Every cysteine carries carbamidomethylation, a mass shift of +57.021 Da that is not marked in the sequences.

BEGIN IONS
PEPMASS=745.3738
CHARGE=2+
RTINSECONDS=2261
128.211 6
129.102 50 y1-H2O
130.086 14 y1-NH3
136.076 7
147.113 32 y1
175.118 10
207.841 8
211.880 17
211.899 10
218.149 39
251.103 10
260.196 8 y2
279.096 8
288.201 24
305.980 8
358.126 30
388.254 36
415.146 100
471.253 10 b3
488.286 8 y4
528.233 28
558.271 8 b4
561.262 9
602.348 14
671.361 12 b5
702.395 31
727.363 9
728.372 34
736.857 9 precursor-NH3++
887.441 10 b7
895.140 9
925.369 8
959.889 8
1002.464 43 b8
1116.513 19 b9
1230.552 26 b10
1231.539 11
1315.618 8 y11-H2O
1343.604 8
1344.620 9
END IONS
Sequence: RQWSLSEDNNLK [0.99]
Mods: none; Molecular formula: C63H100N20O22; Calculated mass: 1488.7321 Da; Error: +0.6 ppm; Explained intensity: 34%; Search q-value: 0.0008; Protein match: 1,4-alpha-glucan branching enzyme (glgB, Q182L3); Organism: Clostridioides difficile; Neutral mass: 1488.733 Da

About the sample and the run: The analysed material came from Clostridioides difficile 630. Sample conditions: strain: 630; material: spores; extract: total spore proteins, urea 8 M. The proteins underwent trypsin digestion. The spectra come from Q Exactive HF, and fragmentation was by HCD.